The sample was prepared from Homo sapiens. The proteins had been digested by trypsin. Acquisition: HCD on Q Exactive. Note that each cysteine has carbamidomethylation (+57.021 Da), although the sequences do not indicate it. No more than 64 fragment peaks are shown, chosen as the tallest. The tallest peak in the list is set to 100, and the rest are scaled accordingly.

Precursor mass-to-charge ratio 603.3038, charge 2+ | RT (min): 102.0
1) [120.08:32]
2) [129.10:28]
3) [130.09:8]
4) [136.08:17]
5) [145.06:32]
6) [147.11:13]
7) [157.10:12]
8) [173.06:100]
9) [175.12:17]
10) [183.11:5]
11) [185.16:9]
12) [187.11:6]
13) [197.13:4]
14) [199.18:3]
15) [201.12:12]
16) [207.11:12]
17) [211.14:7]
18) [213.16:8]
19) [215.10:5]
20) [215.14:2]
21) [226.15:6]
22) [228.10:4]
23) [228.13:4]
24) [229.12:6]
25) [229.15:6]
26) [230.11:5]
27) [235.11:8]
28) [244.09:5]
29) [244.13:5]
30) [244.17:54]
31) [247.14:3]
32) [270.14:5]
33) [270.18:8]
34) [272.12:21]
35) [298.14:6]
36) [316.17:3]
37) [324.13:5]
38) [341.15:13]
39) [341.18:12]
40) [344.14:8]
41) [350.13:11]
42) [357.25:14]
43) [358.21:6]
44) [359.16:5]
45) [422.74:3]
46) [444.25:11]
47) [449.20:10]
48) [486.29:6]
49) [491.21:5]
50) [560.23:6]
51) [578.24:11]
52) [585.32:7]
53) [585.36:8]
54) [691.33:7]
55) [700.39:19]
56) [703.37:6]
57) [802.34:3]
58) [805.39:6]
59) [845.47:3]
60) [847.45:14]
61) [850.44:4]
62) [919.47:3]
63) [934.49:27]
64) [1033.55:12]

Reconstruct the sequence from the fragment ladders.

With m/z 603.3038 and charge 2+, the precursor has a neutral mass of 1204.593 Da.

y series, read from the C-terminus, beginning at water plus a proton (19.018):
y1 147.11: +128.09 = K
y2 244.17: +97.06 = P
y3 357.25: +113.08 = L/I
y4 486.29: +129.04 = E
y5 585.36: +99.07 = V
y6 700.39: +115.03 = D
y7 847.45: +147.06 = F
y8 934.49: +87.04 = S
y9 1033.55: +99.06 = V
Mass difference, last y ion to MH+: 172.05 = perhaps D + G (order unknown)

b series, N-terminal residue first, counted from a proton (1.007):
b ion 173.06: +172.05 = perhaps D + G (order unknown)
b ion 272.12: +99.06 = V
b ion 359.16: +87.04 = S

These singly charged ions give only part of the sequence: [gap 172.05]VSFDVELPK. Mass does not tell L from I, so L stands for either.

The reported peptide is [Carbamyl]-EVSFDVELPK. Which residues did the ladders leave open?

Gap 172.05 -> [Carbamyl]-E (172.048)
The peptide's calculated mass is 1204.598 Da.

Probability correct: 0.90
Assignments: 147.11 y1 | 244.17 y2 | 357.25 y3 | 486.29 y4 | 585.36 y5 | 700.39 y6 | 847.45 y7 | 934.49 y8 | 1033.55 y9 | 173.06 b1 | 272.12 b2 | 359.16 b3 | 129.10 y1-H2O | 130.09 y1-NH3 | 226.15 y2-H2O | 341.15 b3-H2O | 145.06 a1 | 244.13 a2 | 187.11 int(VS) | 201.12 int(VE-CO) | 207.11 int(SF-CO) | 211.14 int(LP) | 215.10 int(DV) | 229.12 int(VE) | 235.11 int(SF) | 344.14 int(DVE) | 350.13 int(SFD) | 449.20 int(VSFD) | 491.21 int(FDVE) | 120.08 F immonium